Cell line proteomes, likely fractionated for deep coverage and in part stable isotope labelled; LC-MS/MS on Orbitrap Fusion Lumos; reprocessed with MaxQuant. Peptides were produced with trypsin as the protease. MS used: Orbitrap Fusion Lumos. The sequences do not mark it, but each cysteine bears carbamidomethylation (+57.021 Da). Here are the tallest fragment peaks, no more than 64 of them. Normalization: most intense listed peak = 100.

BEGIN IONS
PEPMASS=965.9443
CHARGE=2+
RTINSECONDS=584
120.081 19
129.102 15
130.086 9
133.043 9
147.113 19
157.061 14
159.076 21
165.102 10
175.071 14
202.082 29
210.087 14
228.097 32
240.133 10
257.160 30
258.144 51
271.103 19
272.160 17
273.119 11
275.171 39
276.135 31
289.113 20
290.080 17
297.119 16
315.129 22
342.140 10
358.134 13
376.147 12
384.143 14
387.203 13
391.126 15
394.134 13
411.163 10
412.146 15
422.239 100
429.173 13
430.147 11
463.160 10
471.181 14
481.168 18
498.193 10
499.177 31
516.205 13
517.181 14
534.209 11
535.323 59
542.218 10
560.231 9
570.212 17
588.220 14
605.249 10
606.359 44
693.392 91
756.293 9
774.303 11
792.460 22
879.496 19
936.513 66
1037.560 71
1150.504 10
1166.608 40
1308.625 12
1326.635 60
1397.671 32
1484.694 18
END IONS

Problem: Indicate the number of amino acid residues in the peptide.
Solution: 19 amino acid residues.

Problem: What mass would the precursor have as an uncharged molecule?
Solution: Applying (m/z − 1.00728) × 2 yields 1929.874 Da.

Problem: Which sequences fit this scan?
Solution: ASSSNSACETGSVSALFQK
Assignment confidence: 99%

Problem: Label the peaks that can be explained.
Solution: 422.239 -> y3 | 693.392 -> y6 | 1037.560 -> y10 | 936.513 -> y9 | 1326.635 -> y12 | 535.323 -> y4 | 258.144 -> y2-NH3 | 606.359 -> y5 | 1166.608 -> y11 | 275.171 -> y2 | 1397.671 -> y13 | 228.097 -> b3-H2O | 276.135 -> FQ internal | 257.160 -> y2-H2O | 202.082 -> SN internal | 792.460 -> y7 | 315.129 -> b4-H2O | 159.076 -> b2 | 289.113 -> SSN internal | 147.113 -> y1 | 271.103 -> SSN-H2O internal | 879.496 -> y8 | 120.081 -> Imm-F | 1484.694 -> y14 | 290.080 -> CE internal | 272.160 -> SAL internal | 391.126 -> CET internal | 129.102 -> y1-H2O | 157.061 -> SS-H2O internal | 175.071 -> SS internal | 588.220 -> b7-NH3 | 429.173 -> b5-H2O | 516.205 -> b6-H2O | 1308.625 -> y12-H2O | 376.147 -> SSSN internal | 534.209 -> b6 | 273.119 -> NSA internal | 605.249 -> b7 | 133.043 -> Imm-C(cam) | 130.086 -> y1-NH3